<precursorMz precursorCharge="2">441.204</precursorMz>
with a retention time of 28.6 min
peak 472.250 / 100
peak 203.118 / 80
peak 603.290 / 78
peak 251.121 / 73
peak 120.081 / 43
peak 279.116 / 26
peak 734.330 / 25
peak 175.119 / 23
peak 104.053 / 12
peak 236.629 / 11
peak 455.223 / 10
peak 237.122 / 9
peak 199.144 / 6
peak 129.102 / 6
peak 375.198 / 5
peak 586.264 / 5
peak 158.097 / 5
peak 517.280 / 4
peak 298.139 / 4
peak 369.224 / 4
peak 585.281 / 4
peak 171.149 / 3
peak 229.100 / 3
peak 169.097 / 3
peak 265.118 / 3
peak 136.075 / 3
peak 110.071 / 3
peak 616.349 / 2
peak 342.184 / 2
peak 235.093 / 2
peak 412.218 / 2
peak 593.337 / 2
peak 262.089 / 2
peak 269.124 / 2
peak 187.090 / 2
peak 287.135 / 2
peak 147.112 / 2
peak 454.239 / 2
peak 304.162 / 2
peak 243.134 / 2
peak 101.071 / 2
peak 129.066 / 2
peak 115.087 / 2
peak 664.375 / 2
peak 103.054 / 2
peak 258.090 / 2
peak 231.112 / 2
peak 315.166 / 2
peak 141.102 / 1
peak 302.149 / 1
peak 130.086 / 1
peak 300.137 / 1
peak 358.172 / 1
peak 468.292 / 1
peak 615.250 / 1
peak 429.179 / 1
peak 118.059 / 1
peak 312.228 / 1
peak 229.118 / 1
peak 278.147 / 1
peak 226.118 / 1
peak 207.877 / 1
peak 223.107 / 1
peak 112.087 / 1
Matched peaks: 175.119: y1 +R, 304.162: y2 +E, 375.198: y3 +A, 472.250: y4 +P, 236.629: y4^2, 603.290: y5 +M, 302.149: y5^2, 734.330: y6 +M, 279.116: b2 +FM, 287.135: y2-NH3, 358.172: y3-NH3, 454.239: y4-H2O, 455.223: y4-NH3, 585.281: y5-H2O, 586.264: y5-NH3, 251.121: a2, 141.102: PA-CO internal, 169.097: PA internal, 229.100: MP internal, 298.139: PAE internal, 300.137: MPA internal, 429.179: MPAE internal, 104.053: imm M, 112.087: imm R-NH3, 120.081: imm F
Interpretation: FMMPAER [firm]
Elemental formula: C38H60N10O10S2
Share of listed intensity explained: 72%
Bonds covered: 6 of 6
Order not shown by the fragments: none

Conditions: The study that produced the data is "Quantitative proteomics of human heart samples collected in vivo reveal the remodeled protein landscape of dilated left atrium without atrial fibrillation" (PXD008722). Organism of origin: Homo sapiens. Sample details: material: right atrium biopsy; clinical group: mitral valve regurgitation; fraction: 2. Digestion was done with trypsin. Data were collected with HCD fragmentation on Q Exactive.